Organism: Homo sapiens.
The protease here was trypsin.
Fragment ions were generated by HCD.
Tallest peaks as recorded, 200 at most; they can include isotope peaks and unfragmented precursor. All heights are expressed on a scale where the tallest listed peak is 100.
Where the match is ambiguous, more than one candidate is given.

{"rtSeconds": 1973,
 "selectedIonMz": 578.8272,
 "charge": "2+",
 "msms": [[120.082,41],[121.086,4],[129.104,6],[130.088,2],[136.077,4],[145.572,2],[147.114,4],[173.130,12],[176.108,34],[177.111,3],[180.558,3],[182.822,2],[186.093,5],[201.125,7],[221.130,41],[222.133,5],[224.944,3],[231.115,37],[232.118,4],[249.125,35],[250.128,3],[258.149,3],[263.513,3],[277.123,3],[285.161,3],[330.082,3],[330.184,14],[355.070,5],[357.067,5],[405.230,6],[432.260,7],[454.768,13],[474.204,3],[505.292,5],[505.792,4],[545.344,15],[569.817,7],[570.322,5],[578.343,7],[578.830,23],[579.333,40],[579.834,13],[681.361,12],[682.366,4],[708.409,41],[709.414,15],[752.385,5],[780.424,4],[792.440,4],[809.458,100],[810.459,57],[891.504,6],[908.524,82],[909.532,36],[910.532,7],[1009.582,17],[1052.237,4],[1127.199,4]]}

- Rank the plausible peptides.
  FTVTYLREK, near certain, 99%

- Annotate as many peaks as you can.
  m/z 120.08: imm. F
m/z 121.09: imm. F iso1
m/z 129.10: y1-H2O+
m/z 130.09: y1-NH3+
m/z 136.08: imm. Y
m/z 147.11: y1+
m/z 173.13: TV-CO internal
m/z 201.13: TV internal
m/z 221.13: a2+
m/z 222.13: a2+ iso1
m/z 231.12: b2-H2O+
m/z 232.12: b2-H2O+ iso1
m/z 249.13: b2+
m/z 250.13: b2+ iso1
m/z 258.15: y2-H2O+
m/z 330.18: b3-H2O+
m/z 405.23: y6++
m/z 432.26: y3+
m/z 454.77: y7++
m/z 505.29: y8++
m/z 505.79: y8++ iso1
m/z 545.34: y4+
m/z 569.82: parent-H2O++
m/z 570.32: parent-H2O++ iso1
m/z 578.83: parent++
m/z 708.41: y5+
m/z 709.41: y5+ iso1
m/z 809.46: y6+
m/z 810.46: y6+ iso1
m/z 891.50: y7-NH3+
m/z 908.52: y7+
m/z 909.53: y7+ iso1
m/z 910.53: y7+ iso2
m/z 1009.58: y8+

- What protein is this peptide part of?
  Rho GTPase-activating protein 8 (ARHGAP8, P85298), residues 246 to 254.